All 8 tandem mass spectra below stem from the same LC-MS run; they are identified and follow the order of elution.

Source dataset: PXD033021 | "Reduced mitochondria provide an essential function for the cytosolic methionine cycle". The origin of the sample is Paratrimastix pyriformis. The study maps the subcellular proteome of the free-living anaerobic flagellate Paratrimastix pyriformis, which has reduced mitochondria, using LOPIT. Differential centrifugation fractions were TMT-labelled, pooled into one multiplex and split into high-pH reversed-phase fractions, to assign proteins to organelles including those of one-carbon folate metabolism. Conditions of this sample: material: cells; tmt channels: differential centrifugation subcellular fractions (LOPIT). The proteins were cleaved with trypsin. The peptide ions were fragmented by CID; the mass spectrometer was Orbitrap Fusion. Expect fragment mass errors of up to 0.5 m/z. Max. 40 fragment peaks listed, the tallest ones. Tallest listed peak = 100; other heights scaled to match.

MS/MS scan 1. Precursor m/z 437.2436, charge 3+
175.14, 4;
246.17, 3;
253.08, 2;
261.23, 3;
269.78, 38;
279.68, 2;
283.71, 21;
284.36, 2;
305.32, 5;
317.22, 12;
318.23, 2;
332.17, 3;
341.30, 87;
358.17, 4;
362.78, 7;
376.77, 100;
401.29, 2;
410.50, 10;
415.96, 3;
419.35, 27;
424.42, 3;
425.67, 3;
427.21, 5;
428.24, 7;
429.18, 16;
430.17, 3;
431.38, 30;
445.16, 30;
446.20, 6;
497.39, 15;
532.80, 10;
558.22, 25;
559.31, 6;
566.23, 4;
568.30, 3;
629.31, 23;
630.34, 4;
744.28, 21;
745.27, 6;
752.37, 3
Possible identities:
1. (+229.16)-QAHDAIQAAR - firm, 99%
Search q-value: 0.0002 | Taxon: Paratrimastix pyriformis
Matched peaks:
175.14, 4 = y1;
246.17, 3 = y2;
253.08, 2 = n/a;
261.23, 3 = n/a;
269.78, 38 = n/a;
279.68, 2 = n/a;
283.71, 21 = b3^2;
284.36, 2 = n/a;
305.32, 5 = n/a;
317.22, 12 = y3;
318.23, 2 = n/a;
332.17, 3 = n/a;
341.30, 87 = b4^2;
358.17, 4 = b1;
362.78, 7 = n/a;
376.77, 100 = b5^2;
401.29, 2 = n/a;
410.50, 10 = n/a;
415.96, 3 = n/a;
419.35, 27 = n/a;
424.42, 3 = n/a;
425.67, 3 = n/a;
427.21, 5 = y4-H2O;
428.24, 7 = y4-NH3;
429.18, 16 = b2;
430.17, 3 = b2 iso1;
431.38, 30 = precursor-H2O^3;
445.16, 30 = y4;
446.20, 6 = y4 iso1;
497.39, 15 = b7^2;
532.80, 10 = b8^2;
558.22, 25 = y5;
559.31, 6 = n/a;
566.23, 4 = b3;
568.30, 3 = b9^2;
629.31, 23 = y6;
630.34, 4 = y6 iso1;
744.28, 21 = y7;
745.27, 6 = y7 iso1;
752.37, 3 = b5

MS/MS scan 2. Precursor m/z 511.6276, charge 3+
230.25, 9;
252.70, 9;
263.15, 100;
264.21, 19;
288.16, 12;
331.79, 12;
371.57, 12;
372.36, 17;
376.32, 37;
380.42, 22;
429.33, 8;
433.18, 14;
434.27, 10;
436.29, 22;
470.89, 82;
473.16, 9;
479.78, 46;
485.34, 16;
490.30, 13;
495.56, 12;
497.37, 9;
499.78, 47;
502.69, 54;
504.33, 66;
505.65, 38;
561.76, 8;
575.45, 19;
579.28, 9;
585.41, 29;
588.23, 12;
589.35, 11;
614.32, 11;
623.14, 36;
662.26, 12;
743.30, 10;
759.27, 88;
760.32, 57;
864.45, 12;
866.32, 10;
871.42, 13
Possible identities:
1. (+229.16)-GVVEEQSAQK(+229.16) - firm, 99%
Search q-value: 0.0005 | Taxon: Paratrimastix pyriformis
Matched peaks:
230.25, 9 = n/a;
252.70, 9 = y2^2;
263.15, 100 = n/a;
264.21, 19 = n/a;
288.16, 12 = y3^2;
331.79, 12 = y4^2;
371.57, 12 = n/a;
372.36, 17 = b5^2;
376.32, 37 = y1;
380.42, 22 = n/a;
429.33, 8 = n/a;
433.18, 14 = n/a;
434.27, 10 = n/a;
436.29, 22 = b6^2;
470.89, 82 = b7-H2O^2;
473.16, 9 = n/a;
479.78, 46 = b7^2;
485.34, 16 = b3;
490.30, 13 = n/a;
495.56, 12 = n/a;
497.37, 9 = n/a;
499.78, 47 = n/a;
502.69, 54 = n/a;
504.33, 66 = y2;
505.65, 38 = precursor-H2O^3;
561.76, 8 = n/a;
575.45, 19 = y3;
579.28, 9 = b9^2;
585.41, 29 = n/a;
588.23, 12 = n/a;
589.35, 11 = n/a;
614.32, 11 = b4;
623.14, 36 = n/a;
662.26, 12 = n/a;
743.30, 10 = b5;
759.27, 88 = n/a;
760.32, 57 = n/a;
864.45, 12 = n/a;
866.32, 10 = n/a;
871.42, 13 = b6

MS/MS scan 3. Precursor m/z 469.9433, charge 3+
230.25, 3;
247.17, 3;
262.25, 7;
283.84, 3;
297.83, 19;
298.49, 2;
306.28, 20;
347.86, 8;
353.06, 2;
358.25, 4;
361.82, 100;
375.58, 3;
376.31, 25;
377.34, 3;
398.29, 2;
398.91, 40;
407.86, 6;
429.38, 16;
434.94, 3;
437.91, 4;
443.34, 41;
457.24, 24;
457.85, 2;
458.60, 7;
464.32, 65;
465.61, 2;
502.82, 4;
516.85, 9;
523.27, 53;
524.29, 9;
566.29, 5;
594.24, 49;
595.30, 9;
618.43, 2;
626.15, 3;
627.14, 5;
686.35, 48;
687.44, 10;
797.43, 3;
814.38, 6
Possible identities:
1. (+229.16)-GAVHQYFK(+229.16) - firm, 99%
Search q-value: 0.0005 | Taxon: Paratrimastix pyriformis
Matched peaks:
230.25, 3 = n/a;
247.17, 3 = n/a;
262.25, 7 = y2^2;
283.84, 3 = n/a;
297.83, 19 = b4^2;
298.49, 2 = n/a;
306.28, 20 = n/a;
347.86, 8 = n/a;
353.06, 2 = n/a;
358.25, 4 = n/a;
361.82, 100 = b5^2;
375.58, 3 = n/a;
376.31, 25 = y1;
377.34, 3 = y1 iso1;
398.29, 2 = n/a;
398.91, 40 = n/a;
407.86, 6 = y4^2;
429.38, 16 = a3;
434.94, 3 = n/a;
437.91, 4 = n/a;
443.34, 41 = b6^2;
457.24, 24 = b3;
457.85, 2 = n/a;
458.60, 7 = n/a;
464.32, 65 = n/a;
465.61, 2 = n/a;
502.82, 4 = n/a;
516.85, 9 = b7^2;
523.27, 53 = y2;
524.29, 9 = y2 iso1;
566.29, 5 = n/a;
594.24, 49 = b4;
595.30, 9 = b4 iso1;
618.43, 2 = n/a;
626.15, 3 = n/a;
627.14, 5 = n/a;
686.35, 48 = y3;
687.44, 10 = y3 iso1;
797.43, 3 = y4-NH3;
814.38, 6 = y4

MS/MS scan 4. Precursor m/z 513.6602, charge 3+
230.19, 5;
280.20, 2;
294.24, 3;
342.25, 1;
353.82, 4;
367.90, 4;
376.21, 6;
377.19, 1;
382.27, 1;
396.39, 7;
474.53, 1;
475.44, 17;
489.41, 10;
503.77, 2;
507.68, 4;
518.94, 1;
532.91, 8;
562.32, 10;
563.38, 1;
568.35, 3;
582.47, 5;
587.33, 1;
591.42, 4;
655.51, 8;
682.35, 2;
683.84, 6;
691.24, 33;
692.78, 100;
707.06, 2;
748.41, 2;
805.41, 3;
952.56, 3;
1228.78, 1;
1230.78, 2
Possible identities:
1. (+229.16)-K(+229.16)FGWSVK(+229.16) - firm, 99%
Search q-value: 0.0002 | Taxon: Paratrimastix pyriformis
Matched peaks:
230.19, 5 = n/a;
280.20, 2 = n/a;
294.24, 3 = b1^2;
342.25, 1 = n/a;
353.82, 4 = n/a;
367.90, 4 = b2^2;
376.21, 6 = y1;
377.19, 1 = y1 iso1;
382.27, 1 = n/a;
396.39, 7 = b3^2;
474.53, 1 = n/a;
475.44, 17 = y2;
489.41, 10 = b4^2;
503.77, 2 = n/a;
507.68, 4 = precursor-H2O^3;
518.94, 1 = n/a;
532.91, 8 = b5^2;
562.32, 10 = y3;
563.38, 1 = y3 iso1;
568.35, 3 = n/a;
582.47, 5 = b6^2;
587.33, 1 = n/a;
591.42, 4 = n/a;
655.51, 8 = n/a;
682.35, 2 = n/a;
683.84, 6 = n/a;
691.24, 33 = n/a;
692.78, 100 = n/a;
707.06, 2 = n/a;
748.41, 2 = y4;
805.41, 3 = y5;
952.56, 3 = y6;
1228.78, 1 = n/a;
1230.78, 2 = n/a

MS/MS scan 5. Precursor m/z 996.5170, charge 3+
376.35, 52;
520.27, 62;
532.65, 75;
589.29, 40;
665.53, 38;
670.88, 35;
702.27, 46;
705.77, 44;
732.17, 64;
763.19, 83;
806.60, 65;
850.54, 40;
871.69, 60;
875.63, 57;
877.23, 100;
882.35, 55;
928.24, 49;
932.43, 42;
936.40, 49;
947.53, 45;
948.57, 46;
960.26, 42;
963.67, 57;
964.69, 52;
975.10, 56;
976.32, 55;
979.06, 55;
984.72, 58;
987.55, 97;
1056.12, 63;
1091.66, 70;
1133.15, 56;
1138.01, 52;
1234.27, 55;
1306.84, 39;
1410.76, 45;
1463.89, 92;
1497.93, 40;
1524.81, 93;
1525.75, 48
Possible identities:
1. (+229.16)-AHTDDILC(+57.02)LAANPAGTM(+15.99)IATGQSGK(+229.16) - good, 90%
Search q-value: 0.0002 | Taxon: Paratrimastix pyriformis
Matched peaks:
376.35, 52 = y1;
520.27, 62 = y3;
532.65, 75 = n/a;
589.29, 40 = n/a;
665.53, 38 = n/a;
670.88, 35 = n/a;
702.27, 46 = n/a;
705.77, 44 = n/a;
732.17, 64 = n/a;
763.19, 83 = b12^2;
806.60, 65 = y6;
850.54, 40 = n/a;
871.69, 60 = n/a;
875.63, 57 = b15^2;
877.23, 100 = n/a;
882.35, 55 = b6;
928.24, 49 = n/a;
932.43, 42 = n/a;
936.40, 49 = n/a;
947.53, 45 = n/a;
948.57, 46 = n/a;
960.26, 42 = n/a;
963.67, 57 = n/a;
964.69, 52 = n/a;
975.10, 56 = n/a;
976.32, 55 = n/a;
979.06, 55 = n/a;
984.72, 58 = n/a;
987.55, 97 = n/a;
1056.12, 63 = b18^2;
1091.66, 70 = b19^2;
1133.15, 56 = n/a;
1138.01, 52 = n/a;
1234.27, 55 = n/a;
1306.84, 39 = b24^2;
1410.76, 45 = b11;
1463.89, 92 = y13;
1497.93, 40 = n/a;
1524.81, 93 = b12;
1525.75, 48 = b12 iso1

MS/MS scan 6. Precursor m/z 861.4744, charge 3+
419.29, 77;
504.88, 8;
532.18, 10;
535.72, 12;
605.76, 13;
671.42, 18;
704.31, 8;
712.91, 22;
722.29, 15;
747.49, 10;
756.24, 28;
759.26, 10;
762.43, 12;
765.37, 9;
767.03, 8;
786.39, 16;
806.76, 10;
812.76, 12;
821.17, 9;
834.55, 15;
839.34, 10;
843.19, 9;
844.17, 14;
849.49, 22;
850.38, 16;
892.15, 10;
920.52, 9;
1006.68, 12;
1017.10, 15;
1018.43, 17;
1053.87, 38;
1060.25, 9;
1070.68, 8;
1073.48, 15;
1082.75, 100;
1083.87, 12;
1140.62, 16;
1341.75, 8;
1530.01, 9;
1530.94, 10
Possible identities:
1. (+229.16)-SLSALGNVVSALTSPSSSYIPFR - good, 90%
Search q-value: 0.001 | Taxon: Paratrimastix pyriformis
Matched peaks:
419.29, 77 = y3;
504.88, 8 = n/a;
532.18, 10 = y4;
535.72, 12 = n/a;
605.76, 13 = n/a;
671.42, 18 = b12^2;
704.31, 8 = y13-H2O^2;
712.91, 22 = n/a;
722.29, 15 = b13^2;
747.49, 10 = n/a;
756.24, 28 = n/a;
759.26, 10 = n/a;
762.43, 12 = n/a;
765.37, 9 = b14^2 or y6-NH3;
767.03, 8 = n/a;
786.39, 16 = n/a;
806.76, 10 = y15^2;
812.76, 12 = n/a;
821.17, 9 = n/a;
834.55, 15 = n/a;
839.34, 10 = n/a;
843.19, 9 = n/a;
844.17, 14 = n/a;
849.49, 22 = n/a;
850.38, 16 = n/a;
892.15, 10 = b17-H2O^2;
920.52, 9 = n/a;
1006.68, 12 = n/a;
1017.10, 15 = b19-H2O^2;
1018.43, 17 = n/a;
1053.87, 38 = y9;
1060.25, 9 = n/a;
1070.68, 8 = b9;
1073.48, 15 = n/a;
1082.75, 100 = b20^2;
1083.87, 12 = n/a;
1140.62, 16 = y10;
1341.75, 8 = b12;
1530.01, 9 = b14;
1530.94, 10 = b14 iso1

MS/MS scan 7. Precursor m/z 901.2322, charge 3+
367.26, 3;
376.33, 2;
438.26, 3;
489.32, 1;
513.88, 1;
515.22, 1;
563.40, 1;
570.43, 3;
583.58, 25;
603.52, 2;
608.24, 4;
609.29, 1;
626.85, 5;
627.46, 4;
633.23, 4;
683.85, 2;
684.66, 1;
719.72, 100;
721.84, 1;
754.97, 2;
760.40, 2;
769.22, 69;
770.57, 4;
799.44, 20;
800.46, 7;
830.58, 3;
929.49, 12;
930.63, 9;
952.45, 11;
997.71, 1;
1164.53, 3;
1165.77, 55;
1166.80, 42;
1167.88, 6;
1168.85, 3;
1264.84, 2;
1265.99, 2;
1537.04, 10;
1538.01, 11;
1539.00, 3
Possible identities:
1. (+229.16)-TLAPAFVPLLNAVPAVVPVNLK(+229.16) - firm, 99%
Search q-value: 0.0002 | Taxon: Paratrimastix pyriformis
Matched peaks:
367.26, 3 = n/a;
376.33, 2 = y1;
438.26, 3 = n/a;
489.32, 1 = n/a;
513.88, 1 = n/a;
515.22, 1 = n/a;
563.40, 1 = n/a;
570.43, 3 = b9^2;
583.58, 25 = y9^2;
603.52, 2 = y3;
608.24, 4 = n/a;
609.29, 1 = n/a;
626.85, 5 = n/a;
627.46, 4 = n/a;
633.23, 4 = y10^2;
683.85, 2 = n/a;
684.66, 1 = n/a;
719.72, 100 = b12^2;
721.84, 1 = n/a;
754.97, 2 = n/a;
760.40, 2 = n/a;
769.22, 69 = b13^2;
770.57, 4 = n/a;
799.44, 20 = y5;
800.46, 7 = y5 iso1;
830.58, 3 = b6;
929.49, 12 = b7;
930.63, 9 = b7 iso1;
952.45, 11 = b17^2;
997.71, 1 = y7;
1164.53, 3 = n/a;
1165.77, 55 = y9;
1166.80, 42 = y9 iso1;
1167.88, 6 = n/a;
1168.85, 3 = n/a;
1264.84, 2 = y10;
1265.99, 2 = n/a;
1537.04, 10 = b13;
1538.01, 11 = b13 iso1;
1539.00, 3 = n/a

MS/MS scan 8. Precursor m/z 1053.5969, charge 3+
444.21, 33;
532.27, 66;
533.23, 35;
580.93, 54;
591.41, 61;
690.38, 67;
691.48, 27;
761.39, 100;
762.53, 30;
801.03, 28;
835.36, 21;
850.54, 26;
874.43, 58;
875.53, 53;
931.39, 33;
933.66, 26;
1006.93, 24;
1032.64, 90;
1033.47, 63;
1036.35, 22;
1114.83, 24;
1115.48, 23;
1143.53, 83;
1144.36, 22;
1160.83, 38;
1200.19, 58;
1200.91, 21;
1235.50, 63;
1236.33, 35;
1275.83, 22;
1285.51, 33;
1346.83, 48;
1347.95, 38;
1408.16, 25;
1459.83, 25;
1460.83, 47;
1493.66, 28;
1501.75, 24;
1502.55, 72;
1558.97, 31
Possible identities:
1. (+229.16)-DVFVALGTPAEEAAVIADVLITSDK(+229.16)R - firm, 99%
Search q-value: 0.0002 | Taxon: Paratrimastix pyriformis
Matched peaks:
444.21, 33 = b2;
532.27, 66 = y2;
533.23, 35 = n/a;
580.93, 54 = y8^2;
591.41, 61 = b3;
690.38, 67 = b4;
691.48, 27 = b4 iso1;
761.39, 100 = b5;
762.53, 30 = b5 iso1;
801.03, 28 = b14^2;
835.36, 21 = y5;
850.54, 26 = b15^2;
874.43, 58 = b6;
875.53, 53 = n/a;
931.39, 33 = b7;
933.66, 26 = b17-H2O^2;
1006.93, 24 = y17-H2O^2 or y17-NH3^2;
1032.64, 90 = b8;
1033.47, 63 = b8 iso1;
1036.35, 22 = n/a;
1114.83, 24 = y19^2;
1115.48, 23 = n/a;
1143.53, 83 = y20^2;
1144.36, 22 = n/a;
1160.83, 38 = y8;
1200.19, 58 = n/a;
1200.91, 21 = n/a;
1235.50, 63 = y22^2;
1236.33, 35 = n/a;
1275.83, 22 = y9;
1285.51, 33 = n/a;
1346.83, 48 = y10;
1347.95, 38 = y10 iso1;
1408.16, 25 = y25^2;
1459.83, 25 = y11;
1460.83, 47 = n/a;
1493.66, 28 = n/a;
1501.75, 24 = n/a;
1502.55, 72 = n/a;
1558.97, 31 = y12